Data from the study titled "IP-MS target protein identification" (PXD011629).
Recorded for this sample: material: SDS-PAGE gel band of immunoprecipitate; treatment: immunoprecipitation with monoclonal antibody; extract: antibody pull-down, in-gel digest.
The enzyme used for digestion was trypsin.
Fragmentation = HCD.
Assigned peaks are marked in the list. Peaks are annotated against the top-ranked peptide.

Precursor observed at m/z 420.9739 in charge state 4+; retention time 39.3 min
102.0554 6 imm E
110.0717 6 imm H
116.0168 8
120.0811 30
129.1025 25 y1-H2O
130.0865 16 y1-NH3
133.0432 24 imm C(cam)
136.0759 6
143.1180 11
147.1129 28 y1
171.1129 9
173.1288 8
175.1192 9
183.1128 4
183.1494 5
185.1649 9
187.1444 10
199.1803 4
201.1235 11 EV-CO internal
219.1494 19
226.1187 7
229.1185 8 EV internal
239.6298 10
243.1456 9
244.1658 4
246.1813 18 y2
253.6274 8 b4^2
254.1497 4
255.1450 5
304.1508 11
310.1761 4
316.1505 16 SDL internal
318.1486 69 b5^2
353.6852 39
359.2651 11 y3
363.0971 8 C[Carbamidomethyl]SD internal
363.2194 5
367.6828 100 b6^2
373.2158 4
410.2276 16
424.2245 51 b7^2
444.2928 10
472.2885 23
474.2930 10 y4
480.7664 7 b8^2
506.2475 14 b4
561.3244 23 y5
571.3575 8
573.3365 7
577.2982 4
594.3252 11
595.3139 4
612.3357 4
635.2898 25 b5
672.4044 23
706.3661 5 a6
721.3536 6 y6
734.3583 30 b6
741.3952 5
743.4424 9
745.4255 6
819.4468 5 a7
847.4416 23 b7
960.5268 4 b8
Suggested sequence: DRPHEVLLC[Carbamidomethyl]SDLVK, probability 99%
Modifications: carbamidomethylation on C9; Elemental formula: C72H121N21O23S; Theoretical neutral mass: 1679.8665 Da; Mass error: +0.0 ppm; Share of listed intensity explained: 60%; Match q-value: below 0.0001; Protein match: MICOS complex subunit MIC25 (CHCHD6, Q9BRQ6); Residues: 210-223; Organism: Homo sapiens; Residues whose order the peaks leave open: D1-H4